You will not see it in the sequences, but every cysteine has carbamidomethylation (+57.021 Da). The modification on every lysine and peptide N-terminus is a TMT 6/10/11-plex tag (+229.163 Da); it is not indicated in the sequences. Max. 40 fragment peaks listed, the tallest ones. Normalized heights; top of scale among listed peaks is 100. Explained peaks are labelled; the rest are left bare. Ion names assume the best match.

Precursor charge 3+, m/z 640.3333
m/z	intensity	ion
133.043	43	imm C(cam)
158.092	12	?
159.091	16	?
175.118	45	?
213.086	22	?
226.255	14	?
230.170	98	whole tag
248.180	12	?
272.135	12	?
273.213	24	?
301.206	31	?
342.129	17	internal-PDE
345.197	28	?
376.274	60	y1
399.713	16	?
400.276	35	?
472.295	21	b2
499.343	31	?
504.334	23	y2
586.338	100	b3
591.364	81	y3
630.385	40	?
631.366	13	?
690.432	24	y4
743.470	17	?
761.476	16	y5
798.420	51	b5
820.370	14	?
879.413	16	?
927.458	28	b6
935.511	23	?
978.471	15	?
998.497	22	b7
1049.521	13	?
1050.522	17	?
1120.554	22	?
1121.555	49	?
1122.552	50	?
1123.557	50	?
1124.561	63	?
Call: LENPDEACAVSQK, very strong
Mods: only the fixed ones
Precursor error: -4.7 ppm
Bond coverage: 10 of 12
From protein: E3 ubiquitin-protein ligase UBR4 (UBR4, Q5T4S7)
Location: 115-127
Neutral mass: 1917.978 Da
Order not shown by the fragments: L1-E2, P4-D5

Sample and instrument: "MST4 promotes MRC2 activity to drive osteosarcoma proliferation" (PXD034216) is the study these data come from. The biological source of the sample is Homo sapiens. The sample: strain: SaOS-2; material: osteosarcoma cells; tmt mix: MST4 overexpression and empty vector control, three replicates each. Cleavage enzyme: trypsin. The mass spectrometer used was Orbitrap Fusion, with HCD as the fragmentation method.